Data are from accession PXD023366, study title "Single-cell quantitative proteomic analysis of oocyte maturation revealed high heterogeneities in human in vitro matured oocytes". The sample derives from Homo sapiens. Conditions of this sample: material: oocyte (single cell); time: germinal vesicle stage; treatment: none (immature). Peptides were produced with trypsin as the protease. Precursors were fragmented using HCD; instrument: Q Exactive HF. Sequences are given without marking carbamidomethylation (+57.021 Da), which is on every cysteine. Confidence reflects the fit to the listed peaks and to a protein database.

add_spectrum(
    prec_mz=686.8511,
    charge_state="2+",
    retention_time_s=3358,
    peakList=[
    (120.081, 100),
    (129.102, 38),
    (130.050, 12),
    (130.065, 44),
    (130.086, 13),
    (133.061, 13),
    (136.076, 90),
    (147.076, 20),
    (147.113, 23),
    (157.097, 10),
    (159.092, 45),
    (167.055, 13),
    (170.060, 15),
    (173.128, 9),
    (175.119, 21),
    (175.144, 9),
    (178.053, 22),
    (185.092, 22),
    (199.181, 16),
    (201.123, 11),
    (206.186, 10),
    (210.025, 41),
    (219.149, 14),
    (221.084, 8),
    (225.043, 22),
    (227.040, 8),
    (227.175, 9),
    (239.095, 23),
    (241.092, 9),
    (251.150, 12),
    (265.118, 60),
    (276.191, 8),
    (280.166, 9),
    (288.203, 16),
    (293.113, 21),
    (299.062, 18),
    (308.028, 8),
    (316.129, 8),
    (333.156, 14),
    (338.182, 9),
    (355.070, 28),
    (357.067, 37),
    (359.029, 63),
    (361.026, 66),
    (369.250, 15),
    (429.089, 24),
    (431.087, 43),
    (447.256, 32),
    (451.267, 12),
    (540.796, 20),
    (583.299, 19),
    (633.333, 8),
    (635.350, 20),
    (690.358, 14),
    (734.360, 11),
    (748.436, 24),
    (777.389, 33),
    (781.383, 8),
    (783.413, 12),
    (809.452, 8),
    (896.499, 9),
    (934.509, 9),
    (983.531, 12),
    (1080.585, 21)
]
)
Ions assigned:
147.076,y1 +Q
333.156,y2 +W
583.299,y4 +HL
783.413,y6 +TV
896.499,y7 +I
983.531,y8 +S
1080.585,y9 +P
540.796,y9^2+
293.113,b2 +YE
130.050,y1-NH3
316.129,y2-NH3
265.118,a2
338.182,TVH internal
451.267,ITVH internal
635.350,PSITVH internal
136.076,imm Y
159.092,imm W
Best hit: YEPSITVHLWQ (highly likely, 95%)
PTMs: none; Share of listed intensity explained: 28%; Bond coverage: 7 of 10; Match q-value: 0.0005; Protein's organism: Homo sapiens